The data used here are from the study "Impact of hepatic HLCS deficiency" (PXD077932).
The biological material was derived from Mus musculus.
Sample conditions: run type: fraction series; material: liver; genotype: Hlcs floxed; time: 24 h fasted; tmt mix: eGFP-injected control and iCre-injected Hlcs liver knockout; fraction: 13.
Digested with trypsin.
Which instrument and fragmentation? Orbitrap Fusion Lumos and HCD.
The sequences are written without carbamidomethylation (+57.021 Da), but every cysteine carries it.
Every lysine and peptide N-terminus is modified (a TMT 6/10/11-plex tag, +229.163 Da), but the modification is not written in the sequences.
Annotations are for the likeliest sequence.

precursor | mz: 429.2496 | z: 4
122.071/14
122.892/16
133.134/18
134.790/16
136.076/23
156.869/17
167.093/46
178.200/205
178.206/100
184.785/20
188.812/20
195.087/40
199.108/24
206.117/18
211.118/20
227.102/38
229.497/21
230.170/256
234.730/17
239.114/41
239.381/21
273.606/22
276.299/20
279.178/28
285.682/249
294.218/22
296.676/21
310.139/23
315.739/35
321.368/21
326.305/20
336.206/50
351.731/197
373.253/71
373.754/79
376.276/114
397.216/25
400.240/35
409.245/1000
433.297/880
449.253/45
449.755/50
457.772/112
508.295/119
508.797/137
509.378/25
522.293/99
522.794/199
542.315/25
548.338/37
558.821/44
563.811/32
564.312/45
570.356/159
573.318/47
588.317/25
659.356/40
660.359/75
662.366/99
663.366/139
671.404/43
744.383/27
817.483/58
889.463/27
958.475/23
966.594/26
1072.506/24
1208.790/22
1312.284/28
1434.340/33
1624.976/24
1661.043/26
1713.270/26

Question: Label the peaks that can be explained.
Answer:
ion	m/z
y1 +K	376.276
y2 +G	433.297
y3 +H	570.356
y3 2+	285.682
y4 +T	671.404
y4 2+	336.206
y6 2+ +PE	449.253
b1 2+ +K	294.218
b2 2+ +D	351.731
b3 +D	817.483
b3 2+	409.245
b4 2+ +P	457.772
b5 2+ +E	522.293
b3-H2O 2+	400.240
b6-H2O 2+	563.811
HG-CO internal	167.093
HG internal	195.087
PE-CO internal	199.108
TH-CO internal	211.118
PE internal	227.102
TH internal	239.114
cleaved tag	230.170
y6 2+ isotope	449.755

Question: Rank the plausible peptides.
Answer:
  KDDPETHGK [confident]

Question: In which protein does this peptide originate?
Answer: Biorientation of chromosomes in cell division protein 1-like 1 (Bod1l, E9Q6J5), residues 702 to 710.